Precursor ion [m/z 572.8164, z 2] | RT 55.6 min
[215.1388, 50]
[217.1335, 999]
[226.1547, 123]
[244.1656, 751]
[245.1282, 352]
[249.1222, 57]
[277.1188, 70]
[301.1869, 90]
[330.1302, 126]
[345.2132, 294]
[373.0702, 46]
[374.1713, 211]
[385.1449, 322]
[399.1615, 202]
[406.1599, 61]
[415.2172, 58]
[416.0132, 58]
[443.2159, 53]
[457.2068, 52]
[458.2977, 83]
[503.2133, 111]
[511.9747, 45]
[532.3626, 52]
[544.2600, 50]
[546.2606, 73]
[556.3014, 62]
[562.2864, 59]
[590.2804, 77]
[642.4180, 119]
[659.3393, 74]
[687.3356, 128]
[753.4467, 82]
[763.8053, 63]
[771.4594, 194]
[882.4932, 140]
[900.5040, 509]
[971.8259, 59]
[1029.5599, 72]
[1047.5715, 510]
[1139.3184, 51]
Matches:
  PFEEALLTPK - 99%
Modifications: none
Elemental formula: C54H85N11O16
Monoisotopic mass: 1143.6176 Da
Precursor error: +0.6 ppm
Matched intensity: 78%
Protein: Large ribosomal subunit protein uL15 (rplO, Q8KAJ0)
Organism: Chlorobaculum tepidum
Neutral mass: 1143.618 Da
Peptide ends: one end was not made by the enzyme
Stretches of unproven order: A5-L6, P9-K10
Identified fragments: internal LT = 215.1388 | a2 = 217.1335 | y2-H2O = 226.1547 | y2 = 244.1656 | b2 = 245.1282 | internal FE-CO = 249.1222 | internal FE = 277.1188 | internal EEA = 330.1302 | y3 = 345.2132 | b3 = 374.1713 | internal FEE = 406.1599 | internal EEAL = 443.2159 | y4 = 458.2977 | b4 = 503.2133 | y6 = 642.4180 | a6 = 659.3393 | b6 = 687.3356 | y7-H2O = 753.4467 | y7 = 771.4594 | y8-H2O = 882.4932 | y8 = 900.5040 | y9-H2O = 1029.5599 | y9 = 1047.5715

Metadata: organism=Chlorobaculum tepidum TLS. Protease used: trypsin. The peptide ions were fragmented by HCD.